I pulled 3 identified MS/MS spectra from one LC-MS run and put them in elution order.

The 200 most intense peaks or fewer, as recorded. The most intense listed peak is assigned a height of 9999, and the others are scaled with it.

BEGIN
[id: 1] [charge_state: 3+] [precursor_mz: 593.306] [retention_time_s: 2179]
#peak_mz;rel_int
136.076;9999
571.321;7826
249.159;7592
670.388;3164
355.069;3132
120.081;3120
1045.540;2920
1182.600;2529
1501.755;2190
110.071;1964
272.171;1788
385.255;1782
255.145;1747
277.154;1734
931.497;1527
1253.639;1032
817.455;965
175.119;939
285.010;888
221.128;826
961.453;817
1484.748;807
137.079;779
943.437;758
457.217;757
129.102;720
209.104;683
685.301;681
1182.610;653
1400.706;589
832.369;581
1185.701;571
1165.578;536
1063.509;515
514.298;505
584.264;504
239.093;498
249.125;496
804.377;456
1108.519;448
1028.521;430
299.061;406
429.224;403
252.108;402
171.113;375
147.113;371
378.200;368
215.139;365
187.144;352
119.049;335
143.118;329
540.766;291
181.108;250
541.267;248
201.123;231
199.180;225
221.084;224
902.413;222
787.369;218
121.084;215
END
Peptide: YLTFAHNNFVGEIPR [secure]
Mods: none
Share of listed intensity explained: 82%
Neutral mass: 1776.896 Da
Assigned peaks:
110.071 imm(H)
120.081 imm(F)
121.084 imm(F) 13C
136.076 imm(Y)
137.079 imm(Y) 13C
175.119 y1
181.108 AH-CO internal
187.144 LT-CO internal
209.104 AH internal
215.139 LT internal
221.128 TF-CO internal
249.125 TF internal
249.159 a2
252.108 HN internal
255.145 y2-NH3
272.171 y2
277.154 b2
378.200 b3
385.255 y3
457.217 TFAH internal
514.298 y4
571.321 y5
670.388 y6
817.455 y7
931.497 y8
943.437 b8-H2O
961.453 b8
1028.521 y9-NH3
1045.540 y9
1108.519 b9
1165.578 y10-NH3
1182.600 y10
1253.639 y11
1400.706 y12
1501.755 y13

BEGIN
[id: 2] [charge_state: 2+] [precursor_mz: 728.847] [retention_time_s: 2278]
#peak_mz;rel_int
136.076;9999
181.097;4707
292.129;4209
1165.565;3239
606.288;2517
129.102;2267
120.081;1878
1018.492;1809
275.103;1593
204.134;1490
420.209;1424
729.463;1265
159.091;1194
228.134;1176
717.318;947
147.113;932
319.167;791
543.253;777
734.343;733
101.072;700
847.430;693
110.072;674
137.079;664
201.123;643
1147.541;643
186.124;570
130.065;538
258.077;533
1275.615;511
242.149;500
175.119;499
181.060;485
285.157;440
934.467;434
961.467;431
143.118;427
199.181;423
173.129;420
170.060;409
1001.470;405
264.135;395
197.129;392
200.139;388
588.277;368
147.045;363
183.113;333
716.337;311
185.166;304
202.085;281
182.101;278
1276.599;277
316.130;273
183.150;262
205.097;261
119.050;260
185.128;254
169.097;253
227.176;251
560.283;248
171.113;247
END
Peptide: YQFGNLQWTDGK [secure]
Mods: none
Share of listed intensity explained: 71%
Neutral mass: 1455.679 Da
Assigned peaks:
101.072 imm(Q)
120.081 imm(F)
129.102 y1-H2O
136.076 imm(Y)
137.079 imm(Y) 13C
147.113 y1
159.091 imm(W)
186.124 y2-H2O
200.139 NL-CO internal
204.134 y2
205.097 FG internal
228.134 NL internal
242.149 LQ internal
264.135 a2
275.103 b2-NH3
285.157 GNL internal
292.129 b2
420.209 y4
588.277 y5-H2O
606.288 y5
716.337 y6-H2O
717.318 y6-NH3
734.343 y6
847.430 y7
961.467 y8
1001.470 y9-NH3
1018.492 y9
1165.565 y10
1275.615 y11-H2O
1276.599 y11-NH3

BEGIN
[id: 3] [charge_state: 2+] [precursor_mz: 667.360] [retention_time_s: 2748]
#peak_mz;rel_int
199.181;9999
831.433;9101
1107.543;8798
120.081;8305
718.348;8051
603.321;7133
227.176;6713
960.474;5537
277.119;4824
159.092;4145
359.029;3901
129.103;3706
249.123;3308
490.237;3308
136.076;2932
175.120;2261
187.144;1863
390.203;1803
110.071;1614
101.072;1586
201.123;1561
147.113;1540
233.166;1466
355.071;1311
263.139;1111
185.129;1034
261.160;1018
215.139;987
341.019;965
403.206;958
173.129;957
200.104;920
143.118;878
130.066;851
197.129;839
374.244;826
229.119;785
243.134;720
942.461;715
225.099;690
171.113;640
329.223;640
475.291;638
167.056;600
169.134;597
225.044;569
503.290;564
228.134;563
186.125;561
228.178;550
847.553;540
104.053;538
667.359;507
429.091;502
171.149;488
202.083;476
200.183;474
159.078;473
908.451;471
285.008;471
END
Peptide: ILFELDLSNNR [secure]
Mods: none
Share of listed intensity explained: 71%
Neutral mass: 1332.705 Da
Assigned peaks:
120.081 imm(F)
173.129 LS-CO internal
175.120 y1
199.181 a2
200.183 a2 13C
201.123 LS internal
202.083 SN internal
215.139 EL-CO internal
227.176 b2
228.178 b2 13C
229.119 LD internal
233.166 LF-CO internal
243.134 EL internal
249.123 FE-CO internal
261.160 LF internal
277.119 FE internal
374.244 b3
390.203 LFE internal
403.206 y3
475.291 a4
490.237 y4
503.290 b4
603.321 y5
667.359 precursor++
718.348 y6
831.433 y7
942.461 y8-H2O
960.474 y8
1107.543 y9

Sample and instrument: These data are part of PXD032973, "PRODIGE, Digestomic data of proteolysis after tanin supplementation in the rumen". The sample was obtained from Medicago x varia. The proteins were cleaved with trypsin.